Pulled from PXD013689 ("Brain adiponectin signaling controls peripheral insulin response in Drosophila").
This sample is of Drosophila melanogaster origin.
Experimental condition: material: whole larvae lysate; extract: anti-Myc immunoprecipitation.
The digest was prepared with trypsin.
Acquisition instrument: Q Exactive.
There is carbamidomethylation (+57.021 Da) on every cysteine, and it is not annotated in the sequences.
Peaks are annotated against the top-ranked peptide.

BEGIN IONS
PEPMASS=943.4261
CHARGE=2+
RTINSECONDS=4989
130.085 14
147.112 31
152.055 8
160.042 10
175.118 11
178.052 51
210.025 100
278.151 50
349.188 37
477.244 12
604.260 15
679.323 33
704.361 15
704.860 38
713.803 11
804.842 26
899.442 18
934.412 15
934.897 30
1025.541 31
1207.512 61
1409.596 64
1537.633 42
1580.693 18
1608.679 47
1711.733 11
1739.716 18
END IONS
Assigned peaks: 130.085: y(1)-NH3, 147.112: y(1), 278.151: y(2), 349.188: y(3), 477.244: y(4), 604.260: b(10)++, 679.323: y(6), 713.803: y(12)-H2O++, 804.842: b(14)++, 934.412: parent-H2O++, 934.897: parent-NH3++, 1207.512: b(10), 1409.596: b(12), 1537.633: b(13), 1580.693: a(14), 1608.679: b(14), 1711.733: a(15), 1739.716: b(15)
Best hit: LAEQSERYDDMAQAMK, probability 90%
PTMs: none; Formula: C77H124N22O29S2; Monoisotopic mass: 1884.8346 Da; Precursor error: +1.6 ppm; Backbone bonds with an ion: 5 of 15; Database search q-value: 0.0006